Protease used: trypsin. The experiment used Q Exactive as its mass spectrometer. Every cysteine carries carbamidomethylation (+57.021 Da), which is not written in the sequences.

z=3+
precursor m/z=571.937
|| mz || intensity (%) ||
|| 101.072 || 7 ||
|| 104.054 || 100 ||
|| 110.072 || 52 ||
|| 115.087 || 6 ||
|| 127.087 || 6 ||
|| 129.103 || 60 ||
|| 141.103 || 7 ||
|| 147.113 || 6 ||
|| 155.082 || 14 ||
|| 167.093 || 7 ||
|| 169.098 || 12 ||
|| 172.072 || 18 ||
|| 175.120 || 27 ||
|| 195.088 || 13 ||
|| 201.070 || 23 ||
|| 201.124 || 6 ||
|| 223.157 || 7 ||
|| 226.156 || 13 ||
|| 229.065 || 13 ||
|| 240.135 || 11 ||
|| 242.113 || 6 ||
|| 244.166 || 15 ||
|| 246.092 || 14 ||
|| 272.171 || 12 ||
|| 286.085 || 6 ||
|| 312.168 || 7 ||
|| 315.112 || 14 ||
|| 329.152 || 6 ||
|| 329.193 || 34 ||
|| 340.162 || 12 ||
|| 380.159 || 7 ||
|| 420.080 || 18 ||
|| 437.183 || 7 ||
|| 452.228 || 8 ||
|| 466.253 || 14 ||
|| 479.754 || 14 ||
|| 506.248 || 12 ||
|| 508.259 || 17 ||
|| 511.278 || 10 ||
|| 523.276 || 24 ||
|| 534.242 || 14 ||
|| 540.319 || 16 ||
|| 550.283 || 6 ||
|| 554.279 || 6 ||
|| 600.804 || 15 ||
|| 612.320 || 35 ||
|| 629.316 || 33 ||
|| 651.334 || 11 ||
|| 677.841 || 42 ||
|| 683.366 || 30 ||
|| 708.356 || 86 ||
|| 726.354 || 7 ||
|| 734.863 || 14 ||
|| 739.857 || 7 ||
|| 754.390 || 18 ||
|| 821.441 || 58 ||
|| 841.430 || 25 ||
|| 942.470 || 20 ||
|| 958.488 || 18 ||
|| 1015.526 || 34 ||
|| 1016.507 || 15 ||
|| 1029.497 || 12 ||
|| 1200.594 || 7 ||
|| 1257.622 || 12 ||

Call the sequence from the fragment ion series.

The precursor appears at m/z 571.937 with charge 3+; its neutral mass is 1712.789 Da.

y series read C-terminus first; origin at water plus a proton (19.018):
y1 175.120: +156.102 = R
y2 272.171: +97.051 = P
y3 329.193: +57.022 = G
y4 466.253: +137.060 = H
y5 523.276: +57.023 = G
y6 651.334: +128.058 = Q
y7 708.356: +57.022 = G
y8 821.441: +113.085 = L/I
y9 958.488: +137.047 = H
y10 1015.526: +57.038 = G
y12 1200.594: +185.068 = possibly A + N, or G + Q
y13 1257.622: +57.028 = G
Subtracting the last y ion from MH+: 456.17 = an unassigned stretch

These singly charged ions give only part of the sequence: [gap 456.17]G[gap 185.068]GHLGQGHGPR. Each L may be isoleucine.

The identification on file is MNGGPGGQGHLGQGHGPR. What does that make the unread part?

456.17 Da is MNGGP, whose residues add up to 456.179.
185.068 Da is GQ, whose residues add up to 185.080.
The whole peptide comes to 1712.791 Da, against 1712.789 measured.

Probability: 0.99
Assigned peaks: [(175.120, "y1"), (272.171, "y2"), (329.193, "y3"), (466.253, "y4"), (523.276, "y5"), (651.334, "y6"), (708.356, "y7"), (821.441, "y8"), (958.488, "y9"), (479.754, "y9++"), (1015.526, "y10"), (508.259, "y10++"), (1200.594, "y12"), (600.804, "y12++"), (1257.622, "y13"), (629.316, "y13++"), (677.841, "y14++"), (734.863, "y16++"), (246.092, "b2"), (312.168, "y3-NH3"), (506.248, "y5-NH3"), (726.354, "y16-NH3++"), (229.065, "b2-NH3"), (286.085, "b3-NH3"), (127.087, "internal GP-CO"), (155.082, "internal GP"), (167.093, "internal GH-CO"), (172.072, "internal NG"), (195.088, "internal GH"), (340.162, "internal PGGQ"), (534.242, "internal PGGQGH"), (101.072, "immonium Q"), (104.054, "immonium M"), (110.072, "immonium H")]